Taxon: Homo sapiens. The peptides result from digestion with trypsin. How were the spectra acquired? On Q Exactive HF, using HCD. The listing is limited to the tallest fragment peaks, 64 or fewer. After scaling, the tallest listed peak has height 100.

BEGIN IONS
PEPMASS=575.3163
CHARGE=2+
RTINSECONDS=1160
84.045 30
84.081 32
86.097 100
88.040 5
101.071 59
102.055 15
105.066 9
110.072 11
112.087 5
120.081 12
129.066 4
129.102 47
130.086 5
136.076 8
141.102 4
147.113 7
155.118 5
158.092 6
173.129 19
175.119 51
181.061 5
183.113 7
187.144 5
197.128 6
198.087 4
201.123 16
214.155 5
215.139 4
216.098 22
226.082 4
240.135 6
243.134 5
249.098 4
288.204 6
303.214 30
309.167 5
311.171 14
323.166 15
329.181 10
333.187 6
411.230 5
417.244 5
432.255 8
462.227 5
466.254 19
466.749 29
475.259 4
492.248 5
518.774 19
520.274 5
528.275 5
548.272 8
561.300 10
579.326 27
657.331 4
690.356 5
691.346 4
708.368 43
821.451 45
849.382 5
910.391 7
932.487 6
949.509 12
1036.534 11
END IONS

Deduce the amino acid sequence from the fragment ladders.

Taking the precursor at m/z 575.3163 with its charge of 2+, we get a neutral mass of 1148.618 Da.

y ions, from the C-terminus, starting at water plus a proton (19.018):
y1 175.119: +156.101 = R
y2 303.214: +128.095 = K
y3 432.255: +129.041 = E
y4 579.326: +147.071 = F
y5 708.368: +129.042 = E
y6 821.451: +113.083 = L/I
y7 949.509: +128.058 = Q
y8 1036.534: +87.025 = S
Spacing between the final y ion and MH+: 113.09 = L/I

b series, reading in from the N-terminus, initial value a proton (1.007):
b2 201.123: +200.116 = perhaps L/I + S, or T + V (order unknown)
b3 329.181: +128.058 = Q

For the matched peptide, LSQLEFEKR, the calculated mass is 1148.619 Da. Caveat: nothing in these steps tells L from I.

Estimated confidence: 0.99
Ions assigned:
84.045	E-H2O immonium
84.081	K-NH3 immonium
86.097	L/I immonium
101.071	Q immonium
102.055	E immonium
112.087	R-NH3 immonium
120.081	F immonium
158.092	y1-NH3
173.129	a2
175.119	y1
183.113	b2-H2O
198.087	SQ-H2O internal
201.123	b2
215.139	LE-CO internal
216.098	SQ internal
243.134	LE internal
303.214	y2
311.171	b3-H2O
329.181	b3
411.230	y6^2+
432.255	y3
466.254	y7-H2O^2+
466.749	y7-NH3^2+
475.259	y7^2+
518.774	y8^2+
579.326	y4
690.356	y5-H2O
691.346	y5-NH3
708.368	y5
821.451	y6
932.487	y7-NH3
949.509	y7
1036.534	y8